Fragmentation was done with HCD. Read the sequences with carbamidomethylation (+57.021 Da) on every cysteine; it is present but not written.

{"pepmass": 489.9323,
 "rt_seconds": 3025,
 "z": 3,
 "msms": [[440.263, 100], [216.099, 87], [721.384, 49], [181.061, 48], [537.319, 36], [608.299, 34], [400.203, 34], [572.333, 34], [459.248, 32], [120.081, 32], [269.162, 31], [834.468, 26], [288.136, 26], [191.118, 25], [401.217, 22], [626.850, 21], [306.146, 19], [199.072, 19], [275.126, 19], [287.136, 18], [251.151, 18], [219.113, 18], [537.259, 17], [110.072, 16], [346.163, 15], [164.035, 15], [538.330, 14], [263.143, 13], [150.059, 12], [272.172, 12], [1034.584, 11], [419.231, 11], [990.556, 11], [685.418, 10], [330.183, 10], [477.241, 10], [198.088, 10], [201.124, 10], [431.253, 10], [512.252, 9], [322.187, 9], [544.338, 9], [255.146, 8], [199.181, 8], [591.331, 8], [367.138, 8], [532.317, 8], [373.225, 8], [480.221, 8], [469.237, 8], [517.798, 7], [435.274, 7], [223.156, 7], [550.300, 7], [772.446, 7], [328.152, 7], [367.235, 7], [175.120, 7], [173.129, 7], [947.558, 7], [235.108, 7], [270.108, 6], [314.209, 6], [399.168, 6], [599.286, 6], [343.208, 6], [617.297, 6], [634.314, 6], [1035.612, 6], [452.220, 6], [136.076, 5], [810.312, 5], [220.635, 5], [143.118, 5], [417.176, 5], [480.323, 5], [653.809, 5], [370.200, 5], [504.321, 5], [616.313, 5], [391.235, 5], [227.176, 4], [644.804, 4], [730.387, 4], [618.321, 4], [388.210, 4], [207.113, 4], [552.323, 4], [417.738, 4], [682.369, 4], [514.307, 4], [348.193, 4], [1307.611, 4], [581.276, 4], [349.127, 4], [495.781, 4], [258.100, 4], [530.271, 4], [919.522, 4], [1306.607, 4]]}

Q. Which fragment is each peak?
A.
150.059 → y1 +M
263.143 → y2 +I
400.203 → y3 +H
537.259 → y4 +H
608.299 → y5 +A
721.384 → y6 +L
834.468 → y7 +I
417.738 → y7(2+)
947.558 → y8 +L
1034.584 → y9 +S
517.798 → y9(2+)
591.331 → y10(2+) +F
626.850 → y11(2+) +A
216.099 → b2 +SQ
287.136 → b3 +A
682.369 → y12-17(2+)
198.088 → b2-18
199.072 → b2-17
270.108 → b3-17
417.176 → b4-17
616.313 → b6-18
617.297 → b6-17
288.136 → internal AFS-18
306.146 → internal AFS
314.209 → internal SLI
322.187 → internal LAH
330.183 → internal FSL-18
346.163 → internal AHH
348.193 → internal FSL
388.210 → internal HHI
419.231 → internal AFSL
435.274 → internal ILAH
459.248 → internal LAHH
110.072 → Imm-H
120.081 → Imm-F

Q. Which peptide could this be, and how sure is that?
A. SQAFSLILAHHIM
Confidence in the match: 99%

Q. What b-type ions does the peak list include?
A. b2 and b3.

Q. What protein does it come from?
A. Toll-like receptor 5 (TLR5, O60602), residues 253 to 265.